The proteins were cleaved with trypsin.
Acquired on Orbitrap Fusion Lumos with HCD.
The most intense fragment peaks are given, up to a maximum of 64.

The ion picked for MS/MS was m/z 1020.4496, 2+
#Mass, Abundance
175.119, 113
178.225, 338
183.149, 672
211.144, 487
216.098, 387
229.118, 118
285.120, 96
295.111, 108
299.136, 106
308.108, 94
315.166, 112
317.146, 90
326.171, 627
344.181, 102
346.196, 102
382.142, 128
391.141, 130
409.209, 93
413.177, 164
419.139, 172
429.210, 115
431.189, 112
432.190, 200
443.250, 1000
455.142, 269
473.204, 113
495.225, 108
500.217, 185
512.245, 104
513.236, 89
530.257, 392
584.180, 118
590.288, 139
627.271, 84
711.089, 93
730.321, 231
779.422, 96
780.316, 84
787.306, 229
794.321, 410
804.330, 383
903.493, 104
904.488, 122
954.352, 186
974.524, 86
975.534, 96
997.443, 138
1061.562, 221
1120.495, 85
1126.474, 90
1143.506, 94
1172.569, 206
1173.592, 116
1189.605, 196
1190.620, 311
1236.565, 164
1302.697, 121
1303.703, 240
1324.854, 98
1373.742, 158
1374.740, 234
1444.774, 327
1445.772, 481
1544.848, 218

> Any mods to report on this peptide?
Yes. To be listed: carbamidomethylation on C7, carbamidomethylation on C11 and oxidation on M13.

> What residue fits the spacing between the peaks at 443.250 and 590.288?
Gap 147.038: methionine (M) with oxidation, residue mass 147.035.

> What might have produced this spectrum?
1) TNTNVNC(cam)PIEC(cam)FM(ox)PLDV (0.99)

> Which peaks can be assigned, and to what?
b2 = 216.098 | b3-H2O = 299.136 | int. TNV = 315.166 | b3 = 317.146 | int. PLD = 326.171 | y3 = 346.196 | b4-H2O = 413.177 | int. NTNV = 429.210 | b4 = 431.189 | y4 = 443.250 | int. C(cam)FM(ox) = 455.142 | int. M(ox)PLD = 473.204 | int. C(cam)PIE = 500.217 | b5-H2O = 512.245 | b5-NH3 = 513.236 | b5 = 530.257 | int. EC(cam)FM(ox) = 584.180 | y5 = 590.288 | b6-NH3 = 627.271 | b7-NH3 = 787.306 | int. PIEC(cam)FM(ox) = 794.321 | b7 = 804.330 | b9-NH3 = 997.443 | b10-NH3 = 1126.474 | b10 = 1143.506 | y10-CH4SO = 1172.569 | y10 = 1236.565

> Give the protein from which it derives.
Fibronectin (FN1, P02751), residues 2452 to 2468.